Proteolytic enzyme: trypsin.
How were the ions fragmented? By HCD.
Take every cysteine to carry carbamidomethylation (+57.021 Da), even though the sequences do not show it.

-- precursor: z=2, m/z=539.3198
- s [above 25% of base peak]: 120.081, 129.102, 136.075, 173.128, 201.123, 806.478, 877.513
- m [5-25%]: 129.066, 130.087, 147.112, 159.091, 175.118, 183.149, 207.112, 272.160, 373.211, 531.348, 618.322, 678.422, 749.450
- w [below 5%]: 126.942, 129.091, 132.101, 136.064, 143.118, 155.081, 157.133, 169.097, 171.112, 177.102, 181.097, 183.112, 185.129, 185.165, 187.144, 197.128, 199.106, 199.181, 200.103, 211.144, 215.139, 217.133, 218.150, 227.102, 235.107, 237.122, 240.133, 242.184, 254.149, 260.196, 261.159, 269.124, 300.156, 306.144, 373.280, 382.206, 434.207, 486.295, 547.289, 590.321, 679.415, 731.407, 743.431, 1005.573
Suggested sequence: SLAGAFSALLK
Match confidence: 99%
Modifications: none; Monoisotopic mass: 1076.6230 Da; Matched intensity: 74%; Neutral mass: 1076.625 Da; Order not shown by the fragments: S1-L2, S7-A8
Ions assigned:
m/z 120.08: imm F
m/z 129.07: AG internal
m/z 129.10: y1-H2O
m/z 130.09: y1-NH3
m/z 147.11: y1
m/z 157.13: LA-CO internal
m/z 173.13: a2
m/z 183.11: b2-H2O
m/z 185.13: LA internal
m/z 200.10: AGA internal
m/z 201.12: b2
m/z 207.11: FS-CO internal
m/z 235.11: FS internal
m/z 242.18: y2-H2O
m/z 254.15: b3-H2O
m/z 260.20: y2
m/z 272.16: b3
m/z 306.14: AFS internal
m/z 373.28: y3
m/z 382.21: b5-H2O
m/z 531.35: y5
m/z 547.29: b6
m/z 678.42: y6
m/z 749.45: y7
m/z 806.48: y8
m/z 877.51: y9